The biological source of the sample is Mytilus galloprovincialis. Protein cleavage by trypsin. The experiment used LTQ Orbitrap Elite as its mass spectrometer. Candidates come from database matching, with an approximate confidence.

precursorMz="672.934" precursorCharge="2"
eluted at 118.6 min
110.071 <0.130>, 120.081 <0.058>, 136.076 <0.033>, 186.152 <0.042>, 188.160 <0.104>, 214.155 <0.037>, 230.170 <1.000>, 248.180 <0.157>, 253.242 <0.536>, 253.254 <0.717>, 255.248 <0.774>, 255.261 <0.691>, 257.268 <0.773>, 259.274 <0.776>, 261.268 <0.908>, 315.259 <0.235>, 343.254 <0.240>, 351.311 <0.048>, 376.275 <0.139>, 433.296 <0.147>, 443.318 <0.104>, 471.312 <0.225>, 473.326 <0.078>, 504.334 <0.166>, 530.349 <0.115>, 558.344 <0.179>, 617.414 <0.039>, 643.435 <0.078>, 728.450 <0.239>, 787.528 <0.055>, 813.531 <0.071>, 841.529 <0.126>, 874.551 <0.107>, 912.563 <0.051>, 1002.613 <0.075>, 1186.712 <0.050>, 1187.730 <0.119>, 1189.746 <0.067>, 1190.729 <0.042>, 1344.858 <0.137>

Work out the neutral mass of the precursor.
Taking the proton mass 1.00728 off the m/z and then multiplying by 2 gives 1343.853 Da.

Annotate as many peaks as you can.
| m/z | ion |
|---|---|
| 376.275 | y1 |
| 433.296 | y2 |
| 504.334 | y3 |
| 617.414 | y4 |
| 787.528 | y6 |
| 874.551 | y7 |
| 1002.613 | y8 |
| 343.254 | b1 |
| 471.312 | b2 |
| 558.344 | b3 |
| 728.450 | b5 |
| 841.529 | b6 |
| 912.563 | b7 |
| 315.259 | a1 |
| 443.318 | a2 |
| 530.349 | a3 |
| 1344.858 | precursor |
| 230.170 | intact tag |

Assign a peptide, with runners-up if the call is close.
[+229.1629]-LQSLGLAGK[+229.1629] (0.99)

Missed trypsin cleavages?
Missed sites: 0.

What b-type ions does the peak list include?
b1, b2, b3, b5, b6 and b7.

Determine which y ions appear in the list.
y1, y2, y3, y4, y6, y7 and y8.

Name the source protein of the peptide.
Dihydrolipoamide acetyltransferase component of pyruvate dehydrogenase complex (MGAL_10B015372, A0A8B6H9P5), residues 391 to 399.